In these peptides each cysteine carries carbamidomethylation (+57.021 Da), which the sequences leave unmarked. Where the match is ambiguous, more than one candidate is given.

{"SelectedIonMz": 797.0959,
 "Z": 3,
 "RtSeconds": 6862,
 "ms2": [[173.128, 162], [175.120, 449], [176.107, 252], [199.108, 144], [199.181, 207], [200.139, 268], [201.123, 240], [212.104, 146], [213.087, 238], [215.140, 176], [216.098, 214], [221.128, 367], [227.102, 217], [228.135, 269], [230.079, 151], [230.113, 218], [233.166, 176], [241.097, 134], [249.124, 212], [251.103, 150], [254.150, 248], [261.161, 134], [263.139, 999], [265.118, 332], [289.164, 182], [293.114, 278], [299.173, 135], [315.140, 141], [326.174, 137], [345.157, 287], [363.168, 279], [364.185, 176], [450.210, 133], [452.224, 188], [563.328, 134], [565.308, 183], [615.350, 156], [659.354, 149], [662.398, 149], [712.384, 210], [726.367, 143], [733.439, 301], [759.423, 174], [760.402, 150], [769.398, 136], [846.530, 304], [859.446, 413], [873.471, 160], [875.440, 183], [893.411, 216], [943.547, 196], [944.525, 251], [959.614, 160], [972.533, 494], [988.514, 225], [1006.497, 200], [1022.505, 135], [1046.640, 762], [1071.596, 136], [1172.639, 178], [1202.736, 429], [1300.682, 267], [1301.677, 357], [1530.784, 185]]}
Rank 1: FTNLASLLTQEDIALTHFNLK
ID confidence: low
Marked peaks: 221.128 a2, 249.124 b2, 261.161 y4(2+), 345.157 b3-H2O, 363.168 b3, 759.423 y6, 943.547 y8, 944.525 b9-NH3, 1071.596 b10-H2O, 1300.682 y11, 1301.677 y11 isotope

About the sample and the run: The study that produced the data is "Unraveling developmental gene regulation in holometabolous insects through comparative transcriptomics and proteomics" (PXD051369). The material is from Bombyx mori. Sample conditions: material: whole animal; time: egg, freshly laid (white); stage: egg. Peptides were produced with trypsin as the protease. Tandem mass spectra were obtained on Orbitrap Exploris 480 by means of HCD fragmentation.